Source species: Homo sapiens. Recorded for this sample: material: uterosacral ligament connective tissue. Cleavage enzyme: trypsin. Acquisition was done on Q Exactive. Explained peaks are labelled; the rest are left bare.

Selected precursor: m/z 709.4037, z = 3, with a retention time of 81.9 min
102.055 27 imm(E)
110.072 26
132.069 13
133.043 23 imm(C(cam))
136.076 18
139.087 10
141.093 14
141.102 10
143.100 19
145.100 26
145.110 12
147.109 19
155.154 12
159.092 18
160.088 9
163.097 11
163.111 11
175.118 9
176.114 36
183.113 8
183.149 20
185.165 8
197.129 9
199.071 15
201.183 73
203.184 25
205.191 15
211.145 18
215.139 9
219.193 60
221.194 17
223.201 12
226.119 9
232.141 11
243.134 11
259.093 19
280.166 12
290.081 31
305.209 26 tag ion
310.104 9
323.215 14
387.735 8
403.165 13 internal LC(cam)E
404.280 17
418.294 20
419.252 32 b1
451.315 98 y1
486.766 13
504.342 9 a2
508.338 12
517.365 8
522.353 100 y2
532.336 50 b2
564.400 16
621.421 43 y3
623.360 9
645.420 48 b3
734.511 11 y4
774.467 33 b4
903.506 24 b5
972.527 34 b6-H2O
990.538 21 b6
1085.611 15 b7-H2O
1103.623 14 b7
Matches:
1. (itraq8)-NILEESLC(cam)ELVAK(itraq8): 0.99
Mods: an iTRAQ 8-plex tag on the N-terminus, carbamidomethylation on C8 and an iTRAQ 8-plex tag on K13 | Formula: C79[13C]14H160N22[15N]2O29S | Share of listed intensity explained: 44% | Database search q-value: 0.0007 | From protein: DNA-dependent protein kinase catalytic subunit (PRKDC, P78527) | Residues: 2335-2347 | Species: Homo sapiens